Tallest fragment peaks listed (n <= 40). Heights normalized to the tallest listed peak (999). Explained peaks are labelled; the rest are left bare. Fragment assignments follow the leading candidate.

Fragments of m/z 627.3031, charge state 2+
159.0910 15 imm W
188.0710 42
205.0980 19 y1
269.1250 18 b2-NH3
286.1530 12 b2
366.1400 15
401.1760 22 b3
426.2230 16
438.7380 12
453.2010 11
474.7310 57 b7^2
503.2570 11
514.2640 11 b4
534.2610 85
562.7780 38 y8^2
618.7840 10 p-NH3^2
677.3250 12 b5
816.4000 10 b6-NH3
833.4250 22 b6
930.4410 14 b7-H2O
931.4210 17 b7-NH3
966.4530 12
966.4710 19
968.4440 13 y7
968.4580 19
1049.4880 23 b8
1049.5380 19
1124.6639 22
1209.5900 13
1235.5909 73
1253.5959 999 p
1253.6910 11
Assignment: ERDLYRDTW - 0.99
Modifications: none; Formula: C55H80N16O18; Calculated mass: 1252.5836 Da; Mass error: +6.4 ppm; Explained intensity: 78%; Backbone bonds with an ion: 8 of 8; Protein: Mitochondrial fission process protein 1 (MTFP1, Q9UDX5); Order taken from the database: none

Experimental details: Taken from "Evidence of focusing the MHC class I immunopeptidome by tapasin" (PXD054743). The sample was prepared from Homo sapiens. The study asks whether the peptide-editing chaperone tapasin focuses the MHC class I peptide repertoire toward high-affinity ligands. MHC class I peptides were eluted from 721.220 cells engineered to express tapasin and one of three closely related allomorphs: HLA-B*44:02 (tapasin dependent), HLA-B*44:05 (tapasin independent) or HLA-B*44:05 W147A (tapasin dependent). The peptides of each line were fractionated into pools and analysed by mass spectrometry. Measurement was carried out with no protease digestion. Instrument of acquisition: TripleTOF 5600.